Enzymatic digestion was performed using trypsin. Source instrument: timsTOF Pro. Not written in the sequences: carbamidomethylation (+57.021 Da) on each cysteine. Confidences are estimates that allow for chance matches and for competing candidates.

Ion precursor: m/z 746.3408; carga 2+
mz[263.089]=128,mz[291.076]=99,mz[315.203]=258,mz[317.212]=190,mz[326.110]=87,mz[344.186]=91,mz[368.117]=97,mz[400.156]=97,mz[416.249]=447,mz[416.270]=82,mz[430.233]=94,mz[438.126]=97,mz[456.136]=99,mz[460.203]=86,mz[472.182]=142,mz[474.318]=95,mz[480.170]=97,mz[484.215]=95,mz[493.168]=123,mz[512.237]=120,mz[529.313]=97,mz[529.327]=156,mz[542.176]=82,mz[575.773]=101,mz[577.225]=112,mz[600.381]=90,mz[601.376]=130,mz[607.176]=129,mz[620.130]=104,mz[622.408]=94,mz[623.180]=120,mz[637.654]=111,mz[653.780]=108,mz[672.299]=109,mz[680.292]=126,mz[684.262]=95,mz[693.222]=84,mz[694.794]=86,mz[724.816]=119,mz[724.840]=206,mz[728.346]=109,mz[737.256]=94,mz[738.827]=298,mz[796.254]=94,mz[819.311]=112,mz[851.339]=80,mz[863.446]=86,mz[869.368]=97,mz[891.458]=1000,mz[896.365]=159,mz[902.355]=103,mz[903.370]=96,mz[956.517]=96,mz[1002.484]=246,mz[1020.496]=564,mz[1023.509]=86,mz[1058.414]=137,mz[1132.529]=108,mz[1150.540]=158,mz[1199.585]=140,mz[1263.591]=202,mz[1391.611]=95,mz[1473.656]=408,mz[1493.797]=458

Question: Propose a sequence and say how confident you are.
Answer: NNNEEGSM[Oxidation]ALTPAK, probability 0.99

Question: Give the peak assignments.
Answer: {"y3": 315.203, "b3-NH3": 326.110, "y4": 416.249, "b4": 472.182, "y5": 529.327, "y6": 600.381, "y9": 891.458, "y10-H2O": 1002.484, "y10": 1020.496, "b10-H2O": 1058.414, "y11-NH3": 1132.529, "y12-CH4SO": 1199.585, "y12": 1263.591}

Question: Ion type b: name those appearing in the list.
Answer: b4.

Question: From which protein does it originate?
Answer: pancreatic elastase II (GSONMT00034317001, A0A060WKP3, Oncorhynchus mykiss), residues 91 to 104; number of other genes with the same peptide: 2.